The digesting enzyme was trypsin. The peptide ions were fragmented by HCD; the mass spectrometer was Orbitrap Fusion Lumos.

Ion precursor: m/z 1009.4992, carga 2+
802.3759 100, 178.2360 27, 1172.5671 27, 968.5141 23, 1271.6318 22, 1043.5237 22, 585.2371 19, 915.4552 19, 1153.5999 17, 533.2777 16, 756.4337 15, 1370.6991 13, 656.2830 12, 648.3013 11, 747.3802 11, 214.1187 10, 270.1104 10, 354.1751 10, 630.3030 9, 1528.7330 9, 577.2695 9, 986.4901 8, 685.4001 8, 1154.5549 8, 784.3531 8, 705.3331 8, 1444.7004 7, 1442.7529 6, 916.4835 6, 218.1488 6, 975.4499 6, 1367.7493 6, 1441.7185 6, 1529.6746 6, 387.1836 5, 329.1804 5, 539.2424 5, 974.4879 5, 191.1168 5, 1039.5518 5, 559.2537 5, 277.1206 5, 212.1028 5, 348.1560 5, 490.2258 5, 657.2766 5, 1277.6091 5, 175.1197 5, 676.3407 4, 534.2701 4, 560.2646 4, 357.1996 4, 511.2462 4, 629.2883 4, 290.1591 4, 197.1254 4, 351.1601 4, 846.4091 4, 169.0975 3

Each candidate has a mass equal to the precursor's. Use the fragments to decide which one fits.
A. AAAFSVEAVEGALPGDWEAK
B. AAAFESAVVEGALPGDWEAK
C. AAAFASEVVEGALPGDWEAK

B, AAAFESAVVEGALPGDWEAK. Counting the matched b and y ions gives 14 for A, 16 for B and 13 for C.

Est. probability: 99%
Ion assignments:
- y2, 218.1488
- y4, 533.2777
- y6, 705.3331
- y7, 802.3759
- y8, 915.4552
- y9, 986.4901
- y10, 1043.5237
- y11, 1172.5671
- y12, 1271.6318
- y14, 1441.7185
- b3, 214.1187
- b5, 490.2258
- b6, 577.2695
- b7, 648.3013
- b8, 747.3802
- b15, 1370.6991
- y3-H2O, 329.1804
- y7-H2O, 784.3531
- y11-H2O, 1154.5549
- b6-H2O, 559.2537
- int PGD, 270.1104
- int FE, 277.1206
- int AFE, 348.1560